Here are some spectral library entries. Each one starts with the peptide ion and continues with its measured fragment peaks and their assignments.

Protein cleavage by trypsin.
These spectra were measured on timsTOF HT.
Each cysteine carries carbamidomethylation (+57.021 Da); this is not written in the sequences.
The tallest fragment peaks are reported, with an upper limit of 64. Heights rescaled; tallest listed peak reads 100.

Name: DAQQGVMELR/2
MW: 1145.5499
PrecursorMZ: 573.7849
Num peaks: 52
287.137 2 a3
288.201 9 y2
297.120 3 b3-H2O
315.133 4 b3
332.161 4
368.194 4
379.154 2
417.247 11 y3
443.182 3
443.192 3 b4
472.238 6 y8-NH3(2+)
472.742 9
480.749 7 y8(2+)
500.212 4 b5
521.259 4
531.290 3
548.286 51 y4
556.251 1
564.255 2
599.284 3 b6
646.308 4
647.356 16 y5
655.284 2
686.347 3
686.367 2 y6-H2O
704.377 100 y6
705.365 5
730.315 1 b7
775.356 5
776.348 2
814.427 5 y7-H2O
815.409 10 y7-NH3
832.396 1
832.436 58 y7
887.437 2
908.434 1
925.449 2
925.460 8
926.427 2
942.486 20 y8-H2O
943.458 6
943.469 9 y8-NH3
944.502 3
945.448 2
960.493 14 y8
961.481 3
996.486 2
1023.484 1
1024.495 2
1032.487 2
1033.512 2
1146.558 2 prec
Conf.: 0.99